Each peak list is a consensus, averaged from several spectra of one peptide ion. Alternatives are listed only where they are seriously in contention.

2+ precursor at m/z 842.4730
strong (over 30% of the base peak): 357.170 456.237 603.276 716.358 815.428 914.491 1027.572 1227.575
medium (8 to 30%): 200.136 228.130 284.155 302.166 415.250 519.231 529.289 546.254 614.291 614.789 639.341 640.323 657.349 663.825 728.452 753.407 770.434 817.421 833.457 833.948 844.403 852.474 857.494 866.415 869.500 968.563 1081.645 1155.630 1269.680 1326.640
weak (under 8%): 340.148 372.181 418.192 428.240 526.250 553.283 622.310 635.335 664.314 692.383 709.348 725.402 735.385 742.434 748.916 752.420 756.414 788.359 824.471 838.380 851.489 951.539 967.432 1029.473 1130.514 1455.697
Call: STLINQIVVIGQDQR, 99%
Modifications: none
Share of listed intensity explained: 57%
Bonds covered: 9 of 14
Interpreted peaks:
200.136  IN-CO internal
228.130  IN internal
284.155  b3-H2O
302.166  b3
415.250  b4
529.289  b5
546.254  y4
603.276  y5
635.335  y11^2
639.341  b6-H2O
640.323  b6-NH3
657.349  b6
716.358  y6
742.434  a7
752.420  b7-H2O
753.407  b7-NH3
770.434  b7
815.428  y7
833.457  parent-H2O^2
833.948  parent-NH3^2
851.489  b8-H2O
852.474  b8-NH3
869.500  b8
914.491  y8
951.539  b9-NH3
968.563  b9
1027.572  y9
1081.645  b10
1155.630  y10
1269.680  y11

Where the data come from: The specimen is from Zea mays. Fragmentation | CID.